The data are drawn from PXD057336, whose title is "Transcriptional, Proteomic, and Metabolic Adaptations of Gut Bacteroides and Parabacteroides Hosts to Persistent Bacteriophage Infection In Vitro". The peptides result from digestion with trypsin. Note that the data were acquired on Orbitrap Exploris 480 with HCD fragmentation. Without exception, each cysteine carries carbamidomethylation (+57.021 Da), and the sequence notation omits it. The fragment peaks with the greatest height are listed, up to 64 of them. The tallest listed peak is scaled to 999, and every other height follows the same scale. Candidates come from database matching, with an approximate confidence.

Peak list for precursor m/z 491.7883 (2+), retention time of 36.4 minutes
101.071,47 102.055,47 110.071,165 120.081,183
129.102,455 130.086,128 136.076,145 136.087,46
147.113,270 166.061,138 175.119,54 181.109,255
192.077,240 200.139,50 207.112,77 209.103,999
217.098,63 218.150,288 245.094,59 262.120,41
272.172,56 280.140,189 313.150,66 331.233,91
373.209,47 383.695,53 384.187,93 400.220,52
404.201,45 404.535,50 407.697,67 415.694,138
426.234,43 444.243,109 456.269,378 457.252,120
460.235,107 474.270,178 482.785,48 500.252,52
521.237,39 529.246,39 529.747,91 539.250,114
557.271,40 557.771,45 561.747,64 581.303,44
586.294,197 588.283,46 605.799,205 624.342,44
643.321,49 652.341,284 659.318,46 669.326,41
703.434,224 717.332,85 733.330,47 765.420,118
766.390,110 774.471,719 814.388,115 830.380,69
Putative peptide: AHASTALIAK, probability 99%
Monoisotopic mass: 981.5607 Da | Precursor mass error: +1.3 ppm | Explained intensity: 55% | Bonds covered: 6 of 9 | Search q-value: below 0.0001 | Residues the ladder does not order: S4-L7
Peak identities: [(147.113, "y1+"), (218.150, "y2+"), (331.233, "y3+"), (703.434, "y7+"), (774.471, "y8+"), (456.269, "y9++"), (209.103, "b2+"), (280.140, "b3+"), (652.341, "b7+"), (765.420, "b8+"), (129.102, "y1-H2O+"), (130.086, "y1-NH3+"), (200.139, "y2-H2O+"), (181.109, "a2+"), (624.342, "a7+"), (482.785, "precursor-H2O++"), (373.209, "internal STAL"), (110.071, "immonium H")]
Probable co-eluting peptide: KMPSQAPM(ox)EGQPR (3+, m/z 491.57): y1+ 175.119, y2+ 272.172, y4+ 457.252, y5+ 586.294, b6+ 643.321, y6+ 733.330, y7+ 830.380